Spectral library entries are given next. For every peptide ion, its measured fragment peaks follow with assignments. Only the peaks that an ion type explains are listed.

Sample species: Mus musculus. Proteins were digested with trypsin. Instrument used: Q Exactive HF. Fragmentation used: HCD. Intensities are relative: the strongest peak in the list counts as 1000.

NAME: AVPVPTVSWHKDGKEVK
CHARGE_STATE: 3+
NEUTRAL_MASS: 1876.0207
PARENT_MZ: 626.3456
# Product m/z,Int.,Annotation
755.902,1000,y13++
129.102,262,y1-H2O
143.117,236,a2
853.957,166,y15++
747.396,160,y13-H2O++ 13C
268.165,136,b3
147.112,136,y1
746.892,120,y13-H2O++
171.112,96,b2
657.350,74,y6-H2O
130.086,61,y1-NH3
560.338,59,y5
1126.600,58,y9
375.221,58,y3
246.181,56,y2
//
Certainty: 0.99